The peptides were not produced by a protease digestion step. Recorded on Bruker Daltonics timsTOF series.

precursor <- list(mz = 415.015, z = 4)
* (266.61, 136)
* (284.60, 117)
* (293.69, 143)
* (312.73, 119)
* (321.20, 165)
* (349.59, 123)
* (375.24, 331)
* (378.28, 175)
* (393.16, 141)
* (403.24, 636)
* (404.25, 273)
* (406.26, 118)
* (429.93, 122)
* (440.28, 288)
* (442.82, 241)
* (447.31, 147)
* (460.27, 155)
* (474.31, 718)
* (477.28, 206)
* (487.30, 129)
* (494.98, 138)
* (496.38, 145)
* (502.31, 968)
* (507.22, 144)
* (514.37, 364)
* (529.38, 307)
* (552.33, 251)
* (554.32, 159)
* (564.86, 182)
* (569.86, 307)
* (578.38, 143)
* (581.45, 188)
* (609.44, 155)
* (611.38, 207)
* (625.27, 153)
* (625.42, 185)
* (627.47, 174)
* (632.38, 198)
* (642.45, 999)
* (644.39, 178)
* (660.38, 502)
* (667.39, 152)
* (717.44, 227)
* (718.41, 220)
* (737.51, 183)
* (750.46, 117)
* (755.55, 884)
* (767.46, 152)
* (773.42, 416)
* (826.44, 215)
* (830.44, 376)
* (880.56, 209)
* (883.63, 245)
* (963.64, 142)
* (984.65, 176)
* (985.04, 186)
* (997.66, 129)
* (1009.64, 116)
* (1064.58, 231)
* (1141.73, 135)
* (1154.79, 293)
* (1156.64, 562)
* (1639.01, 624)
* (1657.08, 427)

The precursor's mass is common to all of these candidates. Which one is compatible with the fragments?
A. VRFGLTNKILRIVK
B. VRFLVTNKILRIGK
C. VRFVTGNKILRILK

The answer is C, VRFVTGNKILRILK. Matched b and y fragment ions: 2 for A, 2 for B and 11 for C.

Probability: 0.99
Peaks accounted for: {"y5": 642.45, "b4": 502.31, "y6": 755.55, "a4": 474.31, "b3": 403.24, "b6": 660.38, "a3": 375.24, "y4": 529.38, "y10-NH3++": 569.86, "y7": 883.63, "a6": 632.38, "y5-NH3": 625.42, "b10++": 564.86, "y6++": 378.28, "y10++": 578.38, "y8": 997.66}